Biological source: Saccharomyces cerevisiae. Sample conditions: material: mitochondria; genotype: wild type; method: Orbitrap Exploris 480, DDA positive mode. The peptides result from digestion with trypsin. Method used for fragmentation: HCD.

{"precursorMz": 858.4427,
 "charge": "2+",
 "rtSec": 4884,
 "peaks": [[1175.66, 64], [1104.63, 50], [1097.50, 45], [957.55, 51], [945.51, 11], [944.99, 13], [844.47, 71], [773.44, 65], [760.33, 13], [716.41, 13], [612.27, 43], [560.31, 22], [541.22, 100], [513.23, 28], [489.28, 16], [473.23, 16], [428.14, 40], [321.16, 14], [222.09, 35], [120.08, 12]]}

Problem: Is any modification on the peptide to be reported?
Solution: Yes. To be listed: cyclisation to pyroglutamate on the N-terminus.

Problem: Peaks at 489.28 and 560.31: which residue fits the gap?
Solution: The gap amounts to 71.03; the matching residue is alanine (A) at residue mass 71.04.

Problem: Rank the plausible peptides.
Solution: [Gln->pyro-Glu]-QDSNIAFLAGGVAGAVSR - 99%

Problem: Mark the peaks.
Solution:
- immonium F, 120.08
- b4, 428.14
- y5, 489.28
- a5, 513.23
- b5, 541.22
- y6, 560.31
- b6, 612.27
- y8, 716.41
- y9, 773.44
- y10, 844.47
- y11, 957.55
- y12, 1104.63
- y13, 1175.66

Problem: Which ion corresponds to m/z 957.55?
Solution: m/z 957.55 is identified as y11, representing the last 11 residues (LAGGVAGAVSR), charge 1+.

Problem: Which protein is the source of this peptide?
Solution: Uncharacterized mitochondrial carrier YPR011C (YPR011C, Q12251), residues 20 to 37.

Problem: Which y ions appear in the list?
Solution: y5, y6, y8, y9, y10, y11, y12 and y13.

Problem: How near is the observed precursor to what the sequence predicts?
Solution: The calculated m/z comes out at 858.4392, for an error of +4.1 ppm.